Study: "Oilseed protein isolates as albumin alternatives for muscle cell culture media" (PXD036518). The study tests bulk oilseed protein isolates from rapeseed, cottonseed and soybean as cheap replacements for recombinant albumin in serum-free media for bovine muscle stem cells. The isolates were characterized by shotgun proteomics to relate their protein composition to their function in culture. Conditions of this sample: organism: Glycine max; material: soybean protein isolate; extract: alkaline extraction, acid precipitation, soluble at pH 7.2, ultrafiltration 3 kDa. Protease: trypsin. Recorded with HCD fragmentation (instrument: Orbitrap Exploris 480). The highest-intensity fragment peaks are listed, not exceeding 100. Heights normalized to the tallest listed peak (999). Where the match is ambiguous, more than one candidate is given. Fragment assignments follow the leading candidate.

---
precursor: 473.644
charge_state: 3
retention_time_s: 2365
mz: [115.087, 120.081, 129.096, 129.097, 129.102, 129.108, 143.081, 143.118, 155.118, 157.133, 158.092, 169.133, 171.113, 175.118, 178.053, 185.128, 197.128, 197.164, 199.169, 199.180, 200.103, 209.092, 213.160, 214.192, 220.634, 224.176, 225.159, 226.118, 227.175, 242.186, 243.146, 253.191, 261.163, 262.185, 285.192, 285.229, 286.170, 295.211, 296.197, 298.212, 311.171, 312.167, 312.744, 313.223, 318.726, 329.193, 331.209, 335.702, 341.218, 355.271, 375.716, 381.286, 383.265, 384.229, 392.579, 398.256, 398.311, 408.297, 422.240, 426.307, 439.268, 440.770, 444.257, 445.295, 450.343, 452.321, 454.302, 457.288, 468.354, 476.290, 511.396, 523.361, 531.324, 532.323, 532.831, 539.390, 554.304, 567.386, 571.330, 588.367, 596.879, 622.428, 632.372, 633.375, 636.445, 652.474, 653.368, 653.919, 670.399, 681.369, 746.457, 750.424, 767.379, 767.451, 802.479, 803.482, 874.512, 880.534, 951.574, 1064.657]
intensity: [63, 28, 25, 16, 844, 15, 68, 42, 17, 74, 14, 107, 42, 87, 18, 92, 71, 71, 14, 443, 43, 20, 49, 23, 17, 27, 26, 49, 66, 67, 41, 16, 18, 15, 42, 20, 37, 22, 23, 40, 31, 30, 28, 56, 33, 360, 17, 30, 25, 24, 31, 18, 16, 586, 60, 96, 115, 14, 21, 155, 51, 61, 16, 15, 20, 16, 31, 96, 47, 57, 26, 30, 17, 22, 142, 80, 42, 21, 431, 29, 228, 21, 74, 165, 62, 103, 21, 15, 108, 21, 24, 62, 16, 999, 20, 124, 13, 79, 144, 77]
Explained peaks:
175.118 → y1 +R
329.193 → y3 +PG
457.288 → y4 +K
571.330 → y5 +N
286.170 → y5^2
670.399 → y6 +V
335.702 → y6^2
767.451 → y7 +P
384.229 → y7^2
880.534 → y8 +I
440.770 → y8^2
951.574 → y9 +A
476.290 → y9^2
1064.657 → y10 +L
532.831 → y10^2
596.879 → y11^2 +K
398.256 → y11^3
227.175 → b2 +II
355.271 → b3 +K
468.354 → b4 +L
539.390 → b5 +A
652.474 → b6 +I
158.092 → y1-NH3
312.167 → y3-NH3
220.634 → y4-NH3^2
554.304 → y5-NH3
653.368 → y6-NH3
750.424 → y7-NH3
375.716 → y7-NH3^2
588.367 → y11-NH3^2
169.133 → b3-H2O^2
450.343 → b4-H2O
199.180 → a2
511.396 → a5
157.133 → LA-CO internal
185.128 → LA internal
197.128 → PV internal
214.192 → IK-CO internal
242.186 → IK internal
243.146 → NK internal
298.212 → LAI internal
311.171 → PVN internal
313.223 → KLA internal
426.307 → IKLA internal
439.268 → PVNK internal
Match: IIKLAIPVNKPGR
Posterior probability: 99%
PTMs: none
Formula: C66H119N19O15
Explained intensity: 67%
Backbone bonds with an ion: 10 of 12
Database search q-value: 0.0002